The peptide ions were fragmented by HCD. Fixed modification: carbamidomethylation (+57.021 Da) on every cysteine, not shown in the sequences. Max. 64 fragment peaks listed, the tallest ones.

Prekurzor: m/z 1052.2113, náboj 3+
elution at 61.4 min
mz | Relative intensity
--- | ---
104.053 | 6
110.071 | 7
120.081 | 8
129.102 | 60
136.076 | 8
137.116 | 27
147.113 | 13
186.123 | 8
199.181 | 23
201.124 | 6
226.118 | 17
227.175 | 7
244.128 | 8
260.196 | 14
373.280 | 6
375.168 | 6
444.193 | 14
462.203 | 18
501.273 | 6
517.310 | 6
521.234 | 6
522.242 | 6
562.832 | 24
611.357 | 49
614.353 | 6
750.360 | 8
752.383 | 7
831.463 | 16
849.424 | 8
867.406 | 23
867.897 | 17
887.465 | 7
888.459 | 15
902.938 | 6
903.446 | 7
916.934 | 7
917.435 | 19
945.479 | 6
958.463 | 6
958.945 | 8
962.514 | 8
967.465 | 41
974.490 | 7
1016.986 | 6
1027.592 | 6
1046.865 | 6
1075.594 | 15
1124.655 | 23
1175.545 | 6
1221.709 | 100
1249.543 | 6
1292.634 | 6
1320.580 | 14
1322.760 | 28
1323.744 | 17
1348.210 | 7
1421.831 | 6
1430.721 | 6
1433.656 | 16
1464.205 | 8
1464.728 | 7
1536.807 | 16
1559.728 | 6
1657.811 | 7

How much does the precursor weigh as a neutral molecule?
3153.612 Da, the result of (m/z minus 1.00728) times 3.

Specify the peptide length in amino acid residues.
29 amino acid residues.

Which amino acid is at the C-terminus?
Lysine, symbol K.

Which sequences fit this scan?
KDMSPLSETEMALGKDVTPPPETEVVLIK (near certain, 99%)

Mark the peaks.
mz,ion
147.11,y1
260.20,y2
373.28,y3
1027.59,y9
1124.66,y10
562.83,y10(2+)
1221.71,y11
611.36,y11(2+)
1322.76,y12
1421.83,y13
244.13,b2
375.17,b3
462.20,b4
1249.54,b11
1320.58,b12
1433.66,b13
867.41,b16(2+)
916.93,b17(2+)
967.47,b18(2+)
129.10,y1-H2O
226.12,b2-H2O
444.19,b4-H2O
958.46,b18-H2O(2+)
958.95,b18-NH3(2+)
186.12,int. GK
199.18,int. LI-CO
201.12,int. LS
227.18,int. LI
104.05,immonium M

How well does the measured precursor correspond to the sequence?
-2.2 ppm, based on a calculated m/z of 1052.2136.

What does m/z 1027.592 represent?
m/z 1027.592 is labelled y9, which refers to the last 9 residues (PETEVVLIK), charge 1+.

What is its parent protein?
Microtubule-associated protein 4 (MAP4, P27816), residues 504 to 532.

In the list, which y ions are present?
y1, y2, y3, y9, y10, y11, y12 and y13.